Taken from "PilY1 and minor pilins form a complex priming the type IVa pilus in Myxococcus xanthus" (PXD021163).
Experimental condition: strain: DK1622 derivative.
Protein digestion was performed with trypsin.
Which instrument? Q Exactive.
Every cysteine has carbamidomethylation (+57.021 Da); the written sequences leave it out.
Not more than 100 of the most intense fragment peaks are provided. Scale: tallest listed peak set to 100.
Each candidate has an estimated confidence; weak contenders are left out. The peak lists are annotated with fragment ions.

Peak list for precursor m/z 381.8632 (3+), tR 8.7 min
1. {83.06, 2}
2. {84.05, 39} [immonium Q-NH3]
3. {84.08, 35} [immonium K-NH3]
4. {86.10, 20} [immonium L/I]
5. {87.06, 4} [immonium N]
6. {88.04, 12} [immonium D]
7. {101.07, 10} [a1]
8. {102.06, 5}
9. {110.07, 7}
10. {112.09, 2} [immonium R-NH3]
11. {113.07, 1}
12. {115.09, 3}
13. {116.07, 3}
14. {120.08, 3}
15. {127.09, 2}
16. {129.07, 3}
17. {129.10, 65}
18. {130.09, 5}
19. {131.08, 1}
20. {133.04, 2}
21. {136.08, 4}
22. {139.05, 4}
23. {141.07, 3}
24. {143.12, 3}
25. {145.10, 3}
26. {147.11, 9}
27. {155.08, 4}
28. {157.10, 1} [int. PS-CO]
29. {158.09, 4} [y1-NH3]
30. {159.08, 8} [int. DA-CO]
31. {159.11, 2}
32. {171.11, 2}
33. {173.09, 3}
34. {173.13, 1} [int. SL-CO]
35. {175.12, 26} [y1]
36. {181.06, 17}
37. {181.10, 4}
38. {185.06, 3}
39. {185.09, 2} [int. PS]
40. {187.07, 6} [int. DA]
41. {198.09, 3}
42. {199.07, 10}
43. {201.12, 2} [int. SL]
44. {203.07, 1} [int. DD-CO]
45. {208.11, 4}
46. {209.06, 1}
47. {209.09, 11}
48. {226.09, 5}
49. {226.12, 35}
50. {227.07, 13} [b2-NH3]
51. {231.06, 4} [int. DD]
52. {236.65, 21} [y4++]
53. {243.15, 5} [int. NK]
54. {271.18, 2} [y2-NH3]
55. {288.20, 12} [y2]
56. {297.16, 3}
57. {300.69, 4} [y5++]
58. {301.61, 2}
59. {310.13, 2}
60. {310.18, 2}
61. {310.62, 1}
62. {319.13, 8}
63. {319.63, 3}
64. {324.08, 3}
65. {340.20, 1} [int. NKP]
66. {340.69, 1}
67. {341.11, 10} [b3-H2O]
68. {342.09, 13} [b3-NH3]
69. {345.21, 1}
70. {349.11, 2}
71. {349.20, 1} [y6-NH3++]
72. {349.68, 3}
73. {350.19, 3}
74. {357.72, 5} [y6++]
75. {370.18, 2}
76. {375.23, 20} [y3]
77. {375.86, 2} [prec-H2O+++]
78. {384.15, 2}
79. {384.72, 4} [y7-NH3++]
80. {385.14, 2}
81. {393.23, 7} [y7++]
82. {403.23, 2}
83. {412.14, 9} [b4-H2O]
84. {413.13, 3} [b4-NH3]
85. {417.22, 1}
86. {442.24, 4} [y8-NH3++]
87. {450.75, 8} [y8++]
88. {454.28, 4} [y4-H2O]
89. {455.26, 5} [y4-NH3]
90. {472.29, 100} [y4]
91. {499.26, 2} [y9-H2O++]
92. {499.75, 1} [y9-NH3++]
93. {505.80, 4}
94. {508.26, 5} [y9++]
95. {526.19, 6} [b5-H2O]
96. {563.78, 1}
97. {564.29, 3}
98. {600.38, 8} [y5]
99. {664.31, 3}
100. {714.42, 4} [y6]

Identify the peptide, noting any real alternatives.
QDDANKPSLR [confident]